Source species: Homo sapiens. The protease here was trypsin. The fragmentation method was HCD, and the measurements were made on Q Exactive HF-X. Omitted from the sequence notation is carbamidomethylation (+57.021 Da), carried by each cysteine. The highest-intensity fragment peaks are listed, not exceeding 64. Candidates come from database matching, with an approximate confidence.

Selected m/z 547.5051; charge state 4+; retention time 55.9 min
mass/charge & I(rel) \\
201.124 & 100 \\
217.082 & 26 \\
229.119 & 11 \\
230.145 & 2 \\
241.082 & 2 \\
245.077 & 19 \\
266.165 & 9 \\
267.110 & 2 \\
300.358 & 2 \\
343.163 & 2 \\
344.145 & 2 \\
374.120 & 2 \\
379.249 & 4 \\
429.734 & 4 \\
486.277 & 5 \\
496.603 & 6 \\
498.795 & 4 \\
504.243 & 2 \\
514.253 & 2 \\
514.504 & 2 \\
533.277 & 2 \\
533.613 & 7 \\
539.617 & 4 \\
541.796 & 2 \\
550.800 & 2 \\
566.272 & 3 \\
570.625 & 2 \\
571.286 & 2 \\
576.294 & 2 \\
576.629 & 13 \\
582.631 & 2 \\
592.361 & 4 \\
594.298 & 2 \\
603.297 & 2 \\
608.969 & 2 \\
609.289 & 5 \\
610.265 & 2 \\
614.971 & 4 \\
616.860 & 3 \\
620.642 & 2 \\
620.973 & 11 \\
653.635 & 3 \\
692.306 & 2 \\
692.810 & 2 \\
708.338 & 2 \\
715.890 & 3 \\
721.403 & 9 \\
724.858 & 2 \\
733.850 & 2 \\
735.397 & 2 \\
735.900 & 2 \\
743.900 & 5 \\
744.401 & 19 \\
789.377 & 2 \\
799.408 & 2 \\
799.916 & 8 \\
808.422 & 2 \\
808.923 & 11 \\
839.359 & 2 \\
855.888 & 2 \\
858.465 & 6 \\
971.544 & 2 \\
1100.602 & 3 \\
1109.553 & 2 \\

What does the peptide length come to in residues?
The peptide is 18 residues long.

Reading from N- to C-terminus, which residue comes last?
Lysine [K].

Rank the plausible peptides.
#1 DLDEEGS(+79.97)EK(+4.03)ELHENVLDK(+4.03)	secure

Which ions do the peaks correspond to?
* 266.165 = y2
* 379.249 = y3
* 592.361 = y5
* 721.403 = y6
* 858.465 = y7
* 429.734 = y7^2
* 971.544 = y8
* 486.277 = y8^2
* 1100.602 = y9
* 550.800 = y9^2
* 616.860 = y10^2
* 653.635 = y16^3
* 229.119 = b2
* 344.145 = b3
* 541.796 = y9-H2O^2
* 715.890 = y12-H3PO4^2
* 744.401 = y13-H3PO4^2
* 808.923 = y14-H3PO4^2
* 855.888 = b15-H3PO4^2
* 201.124 = a2
* 217.082 = internal-DE-CO
* 245.077 = internal-DE
* 267.110 = internal-HE
* 343.163 = internal-ENV
* 374.120 = internal-DEE

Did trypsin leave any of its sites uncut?
Zero.

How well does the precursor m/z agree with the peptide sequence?
Error in ppm: +2.1 (calculated m/z 547.5040).

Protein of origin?
17S U2 SnRNP complex component HTATSF1 (HTATSF1, O43719), residues 573 to 590.

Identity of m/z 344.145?
It is b3 at m/z 344.145: the first 3 residues (DLD), charge 1+.